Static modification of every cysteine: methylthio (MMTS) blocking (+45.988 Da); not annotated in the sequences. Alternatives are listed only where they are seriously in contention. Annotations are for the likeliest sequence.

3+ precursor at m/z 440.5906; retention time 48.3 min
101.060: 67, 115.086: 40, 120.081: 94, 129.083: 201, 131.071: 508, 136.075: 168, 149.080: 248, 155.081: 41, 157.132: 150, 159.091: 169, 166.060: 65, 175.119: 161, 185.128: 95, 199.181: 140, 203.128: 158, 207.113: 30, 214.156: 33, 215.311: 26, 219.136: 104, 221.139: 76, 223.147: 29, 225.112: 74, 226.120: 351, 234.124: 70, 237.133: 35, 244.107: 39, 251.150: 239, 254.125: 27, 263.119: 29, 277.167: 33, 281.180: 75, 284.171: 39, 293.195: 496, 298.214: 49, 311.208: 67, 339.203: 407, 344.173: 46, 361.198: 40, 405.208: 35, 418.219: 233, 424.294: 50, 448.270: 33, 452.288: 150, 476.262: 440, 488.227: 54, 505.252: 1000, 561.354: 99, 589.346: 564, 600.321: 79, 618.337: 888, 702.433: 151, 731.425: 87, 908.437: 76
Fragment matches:
y1 175.119
y2 361.198
y3 418.219
y4 505.252
y5 618.337
y6 731.425
b2 251.150
b4 476.262
b5 589.346
b6 702.433
y2-NH3 344.173
y4-NH3 488.227
y5-H2O 600.321
a4 448.270
a5 561.354
int(PQ) 226.120
int(GW) 244.107
int(PQI) 339.203
int(PQII) 452.288
imm. W 159.091
Rank 1: IHPQIIISGWR
Conf.: confident
Mods: none | Error: -0.8 ppm | Matched intensity: 60% | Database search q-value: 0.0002 | Neutral mass: 1318.750 Da

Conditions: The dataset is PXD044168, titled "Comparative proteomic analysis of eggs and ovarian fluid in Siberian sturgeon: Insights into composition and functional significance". The material is from Acipenser baerii. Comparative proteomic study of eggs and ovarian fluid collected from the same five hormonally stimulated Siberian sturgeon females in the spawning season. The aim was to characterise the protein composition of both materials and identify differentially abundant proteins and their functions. Proteins were cut into peptides with trypsin. Which instrument? Orbitrap Exploris 480.